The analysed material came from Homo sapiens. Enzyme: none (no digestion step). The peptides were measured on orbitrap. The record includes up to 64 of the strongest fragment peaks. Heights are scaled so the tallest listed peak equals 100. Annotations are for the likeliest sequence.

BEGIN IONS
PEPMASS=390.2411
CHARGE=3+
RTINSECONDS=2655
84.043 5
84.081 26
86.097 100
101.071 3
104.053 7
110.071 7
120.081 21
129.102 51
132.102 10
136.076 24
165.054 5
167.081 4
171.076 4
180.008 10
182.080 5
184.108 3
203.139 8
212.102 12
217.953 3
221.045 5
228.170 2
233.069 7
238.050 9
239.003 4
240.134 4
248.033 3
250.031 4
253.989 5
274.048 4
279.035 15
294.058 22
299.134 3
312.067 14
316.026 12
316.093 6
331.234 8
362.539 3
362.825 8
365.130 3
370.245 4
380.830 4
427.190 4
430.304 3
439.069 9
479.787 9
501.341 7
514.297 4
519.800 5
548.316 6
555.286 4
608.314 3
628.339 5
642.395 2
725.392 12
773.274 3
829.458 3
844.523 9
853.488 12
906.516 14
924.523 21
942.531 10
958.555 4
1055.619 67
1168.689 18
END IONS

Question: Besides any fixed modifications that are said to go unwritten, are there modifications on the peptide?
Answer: Modifications to report: none.

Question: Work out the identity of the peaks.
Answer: {"y1+": 132.102, "y2+": 203.139, "y3+": 331.234, "y4+": 430.304, "y5+": 501.341, "y8+": 844.523, "y9++": 479.787, "y10+": 1055.619, "y10-NH3++": 519.800, "int(PNS)": 299.134, "int(AVKA)": 370.245, "int(PNSQK)": 555.286, "immonium K-NH3": 84.081, "immonium L/I": 86.097, "immonium Q": 101.071}

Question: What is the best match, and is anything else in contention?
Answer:
1) LPNSQKAVKAL - 0.99

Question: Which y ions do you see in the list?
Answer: y1, y2, y3, y4, y5, y8, y9 and y10.